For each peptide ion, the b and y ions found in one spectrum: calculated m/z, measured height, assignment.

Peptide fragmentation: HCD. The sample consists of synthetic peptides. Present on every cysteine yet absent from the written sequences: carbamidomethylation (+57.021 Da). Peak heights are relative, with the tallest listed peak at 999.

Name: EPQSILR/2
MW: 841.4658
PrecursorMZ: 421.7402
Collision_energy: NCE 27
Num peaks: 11
175.119 341 y1
227.103 6 b2
244.663 3 y4^2
288.203 724 y2
308.692 47 y5^2
355.161 3 b3
357.219 181 y6^2
401.287 306 y3
488.319 999 y4
616.378 457 y5
713.430 10 y6

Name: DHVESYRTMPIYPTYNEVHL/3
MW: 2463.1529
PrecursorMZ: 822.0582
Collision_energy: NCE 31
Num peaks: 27
132.102 17 y1
253.093 999 b2
269.161 650 y2
352.162 277 b3
368.229 86 y3
481.204 65 b4
486.743 158 y8^2
494.728 88 b8^2
497.272 31 y4
560.248 241 b9^2
568.275 22 y9^2
608.774 157 b10^2
611.315 56 y5
665.316 208 b11^2
673.343 17 y11^2
746.848 65 b12^2
774.378 61 y6
875.426 78 y7
972.479 260 y8
992.485 35 y16^2
1048.973 23 b17^2
1057.007 47 y17^2
1106.541 52 y18^2
1119.489 96 b9
1135.542 71 y9
1329.626 59 b11
1492.689 39 b12

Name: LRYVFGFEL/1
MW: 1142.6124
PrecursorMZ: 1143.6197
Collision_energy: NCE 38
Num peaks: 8
270.192 245 b2
433.256 77 b3
532.324 82 b4
679.393 33 b5
736.414 60 b6
883.482 40 b7
1012.525 120 b8
1030.536 999 y8

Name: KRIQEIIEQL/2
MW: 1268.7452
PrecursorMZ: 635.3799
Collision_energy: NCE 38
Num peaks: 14
132.102 175 y1
260.160 112 y2
285.203 71 b2
328.198 118 b5^2
384.740 250 b6^2
389.203 14 y3
398.287 21 b3
441.282 34 b7^2
526.346 145 b4
655.389 999 b5
768.473 814 b6
881.557 359 b7
1010.599 542 b8
1138.658 55 b9

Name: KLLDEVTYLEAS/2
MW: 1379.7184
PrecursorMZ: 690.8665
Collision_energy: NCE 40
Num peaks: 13
106.050 739 y1
177.087 758 y2
242.186 94 b2
306.130 57 y3
355.270 216 b3
400.232 79 b7^2
470.297 315 b4
599.340 348 b5
698.408 454 b6
799.456 837 b7
962.519 999 b8
1075.603 182 b9
1204.646 33 b10

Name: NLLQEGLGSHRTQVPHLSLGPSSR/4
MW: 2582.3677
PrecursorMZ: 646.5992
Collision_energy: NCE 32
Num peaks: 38
175.119 95 y1
223.622 16 y4^2
228.134 702 b2
341.218 438 b3
446.236 96 y4
477.262 83 y9^2
503.257 295 y5
525.272 14 b10^2
525.788 407 y10^2
575.322 56 y11^2
586.983 24 y16^3
598.320 34 b5
605.991 96 y17^3
616.341 165 y6
643.685 42 y18^3
653.847 108 b12^2
655.341 17 b6
656.685 23 b18^3
662.692 500 y19^3
703.373 551 y7
705.707 564 y20^3
748.393 680 y21^3
767.410 31 b14^2
767.926 47 y14^2
768.425 67 b7
774.749 100 b22^3
786.088 999 y22^3
816.457 298 y8
836.456 40 y15^2
879.972 41 y16^2
908.482 172 y17^2
953.516 86 y9
965.024 35 y18^2
993.535 132 y19^2
1049.537 42 b10
1050.569 216 y10
1058.056 168 y20^2
1306.686 46 b12

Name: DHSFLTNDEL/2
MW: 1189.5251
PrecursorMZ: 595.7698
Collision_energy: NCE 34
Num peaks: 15
132.102 653 y1
253.093 873 b2
261.145 49 y2
340.125 621 b3
351.166 41 b6^2
376.171 19 y3
408.188 36 b7^2
465.701 99 b8^2
487.194 870 b4
490.214 25 y4
600.278 999 b5
701.325 298 b6
815.368 180 b7
930.395 532 b8
1059.438 164 b9